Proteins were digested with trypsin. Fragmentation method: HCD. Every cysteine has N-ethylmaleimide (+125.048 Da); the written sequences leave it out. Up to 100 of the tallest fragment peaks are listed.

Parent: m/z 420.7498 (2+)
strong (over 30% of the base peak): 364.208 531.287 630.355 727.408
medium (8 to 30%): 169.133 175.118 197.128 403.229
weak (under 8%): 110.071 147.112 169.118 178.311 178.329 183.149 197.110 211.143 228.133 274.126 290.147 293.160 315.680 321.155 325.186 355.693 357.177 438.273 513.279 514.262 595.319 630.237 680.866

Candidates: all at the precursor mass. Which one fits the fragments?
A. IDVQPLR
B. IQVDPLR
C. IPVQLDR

Final answer: C, IPVQLDR.

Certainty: near certain, 99%
Peak labels: [(364.208, "y6++"), (531.287, "y4"), (727.408, "y6"), (630.355, "y5"), (169.133, "int. PV-CO"), (197.128, "int. PV"), (403.229, "y3"), (175.118, "y1"), (211.143, "b2"), (183.149, "a2"), (325.186, "int. PVQ"), (355.693, "y6-NH3++"), (514.262, "y4-NH3"), (513.279, "y4-H2O"), (290.147, "y2"), (315.680, "y5++"), (438.273, "b4"), (357.177, "int. QLD"), (228.133, "int. VQ")]